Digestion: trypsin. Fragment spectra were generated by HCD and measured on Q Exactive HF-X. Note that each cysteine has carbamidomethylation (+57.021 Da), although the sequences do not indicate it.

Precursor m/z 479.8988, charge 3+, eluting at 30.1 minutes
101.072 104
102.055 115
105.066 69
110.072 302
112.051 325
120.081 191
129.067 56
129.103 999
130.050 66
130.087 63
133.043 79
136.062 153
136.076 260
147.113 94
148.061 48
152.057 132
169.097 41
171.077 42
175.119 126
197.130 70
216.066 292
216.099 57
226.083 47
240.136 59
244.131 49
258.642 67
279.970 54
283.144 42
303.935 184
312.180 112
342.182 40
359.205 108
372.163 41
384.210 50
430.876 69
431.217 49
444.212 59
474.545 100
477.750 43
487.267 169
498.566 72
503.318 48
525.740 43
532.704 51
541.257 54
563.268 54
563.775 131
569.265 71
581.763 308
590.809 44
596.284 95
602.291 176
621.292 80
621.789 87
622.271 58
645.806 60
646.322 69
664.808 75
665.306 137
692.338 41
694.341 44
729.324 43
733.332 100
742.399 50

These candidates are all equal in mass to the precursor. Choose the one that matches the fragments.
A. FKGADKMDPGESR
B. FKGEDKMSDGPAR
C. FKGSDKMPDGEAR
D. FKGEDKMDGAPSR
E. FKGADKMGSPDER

Selected: D, FKGEDKMDGAPSR.

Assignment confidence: 99%
Peak labels:
* 175.119 = y1
* 359.205 = y3
* 487.267 = y5
* 602.291 = y6
* 733.332 = y7
* 431.217 = y8²⁺
* 581.763 = y11²⁺
* 645.806 = y12²⁺
* 430.876 = y12³⁺
* 102.055 = immonium E
* 120.081 = immonium F